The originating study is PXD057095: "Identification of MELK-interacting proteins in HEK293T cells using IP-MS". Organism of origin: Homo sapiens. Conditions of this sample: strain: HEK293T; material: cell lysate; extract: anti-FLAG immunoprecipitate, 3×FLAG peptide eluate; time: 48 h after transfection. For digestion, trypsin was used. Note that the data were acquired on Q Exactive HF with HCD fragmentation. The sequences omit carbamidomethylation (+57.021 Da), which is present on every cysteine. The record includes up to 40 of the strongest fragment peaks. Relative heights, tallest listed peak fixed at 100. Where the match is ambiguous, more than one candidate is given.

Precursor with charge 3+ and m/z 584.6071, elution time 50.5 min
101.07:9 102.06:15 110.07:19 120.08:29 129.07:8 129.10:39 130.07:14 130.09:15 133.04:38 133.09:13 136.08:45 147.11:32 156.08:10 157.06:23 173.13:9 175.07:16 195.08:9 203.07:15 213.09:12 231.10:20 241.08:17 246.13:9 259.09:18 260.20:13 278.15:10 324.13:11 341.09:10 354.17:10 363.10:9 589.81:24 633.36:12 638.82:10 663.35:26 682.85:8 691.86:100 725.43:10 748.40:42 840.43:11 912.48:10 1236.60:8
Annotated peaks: 147.11: y1 +K, 840.43: y7, 638.82: y11++, 203.07: b2 +SD, 363.10: b3 +C, 129.10: y1-H2O, 130.09: y1-NH3, 175.07: a2, 324.13: int(GEH), 102.06: E immonium, 110.07: H immonium, 133.04: C(cam) immonium, 136.08: Y immonium
Suggested sequence: SDCLGEHLYVM[+15.9949]VNAK (strong)
Chemical formula: C74H118N20O25S2
Monoisotopic mass: 1750.8018 Da
Matched intensity: 36%
Bond coverage: 5 of 14
Species: Homo sapiens
Neutral mass: 1750.799 Da